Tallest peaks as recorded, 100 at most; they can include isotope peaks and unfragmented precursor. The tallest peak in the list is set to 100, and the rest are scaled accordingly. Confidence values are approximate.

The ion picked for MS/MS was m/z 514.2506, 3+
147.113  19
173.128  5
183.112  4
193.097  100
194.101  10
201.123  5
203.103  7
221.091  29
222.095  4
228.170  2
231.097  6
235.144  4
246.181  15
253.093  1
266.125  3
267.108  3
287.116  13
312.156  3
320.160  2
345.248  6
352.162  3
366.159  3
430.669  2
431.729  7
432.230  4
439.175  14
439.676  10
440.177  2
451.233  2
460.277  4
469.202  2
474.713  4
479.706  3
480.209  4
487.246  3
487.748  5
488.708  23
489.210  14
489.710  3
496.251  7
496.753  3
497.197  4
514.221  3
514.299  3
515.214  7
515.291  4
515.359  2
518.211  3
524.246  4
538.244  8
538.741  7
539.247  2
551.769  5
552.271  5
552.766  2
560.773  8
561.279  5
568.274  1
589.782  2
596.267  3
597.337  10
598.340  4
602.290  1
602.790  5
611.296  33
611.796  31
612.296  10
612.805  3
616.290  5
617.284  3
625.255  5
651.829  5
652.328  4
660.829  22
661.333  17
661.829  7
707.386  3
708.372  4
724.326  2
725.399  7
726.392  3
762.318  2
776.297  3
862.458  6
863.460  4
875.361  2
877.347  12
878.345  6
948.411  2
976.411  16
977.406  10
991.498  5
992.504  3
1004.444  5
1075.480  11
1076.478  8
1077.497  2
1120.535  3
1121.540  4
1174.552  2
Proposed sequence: GYVTEEHQHDVVK
Reliability: 99%
Elemental formula: C67H101N19O23
Mass error: -1.2 ppm
Intensity explained: 65%
Backbone bonds with an ion: 11 of 12
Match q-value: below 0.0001
Measured neutral mass: 1539.730 Da
Order not shown by the fragments: G1-Y2
Assigned peaks:
193.097	a2
611.296	y10++
611.796	y10++ M+1
221.091	b2
660.829	y11++
147.113	y1
661.333	y11++ M+1
246.181	y2
194.101	a2 M+1
597.337	y5
612.296	y10++ M+2
560.773	y9++
431.729	y7++
203.103	int(TE-CO)
725.399	y6
496.251	y8++
661.829	y11++ M+2
862.458	y7
345.248	y3
231.097	int(TE)
651.829	y11-H2O++
561.279	y9++ M+1
602.790	y10-NH3++
173.128	y3++
551.769	y9-H2O++
991.498	y8
201.123	int(VT)
552.271	y9-H2O++ M+1
460.277	y4
432.230	y7++ M+1
222.095	b2 M+1
1121.540	y9 M+1
652.328	y11-H2O++ M+1
598.340	y5 M+1
708.372	y6-NH3
863.460	y7 M+1
183.112	int(VT-H2O)
497.197	int(TEEH)
1120.535	y9
518.211	int(HQHD)
266.125	int(HQ)
352.162	int(HDV)
487.246	y8-H2O++
707.386	y6-H2O
267.108	int(EH)
496.753	y8++ M+1
992.504	y8 M+1
228.170	y2-H2O
320.160	b3
451.233	int(HDVV)
253.093	int(HD)
602.290	y10-H2O++

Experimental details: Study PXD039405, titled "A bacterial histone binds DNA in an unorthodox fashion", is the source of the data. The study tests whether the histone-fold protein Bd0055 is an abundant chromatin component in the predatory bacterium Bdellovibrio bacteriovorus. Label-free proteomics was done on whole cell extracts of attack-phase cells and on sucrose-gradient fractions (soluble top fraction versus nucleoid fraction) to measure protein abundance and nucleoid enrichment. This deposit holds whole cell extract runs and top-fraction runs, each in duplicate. Recorded for this sample: organism: Bdellovibrio bacteriovorus; material: cells; extract: whole cell extract; method: Q Exactive, HCD, 120 min gradient. Digestion: trypsin. Tandem mass spectra were obtained by HCD.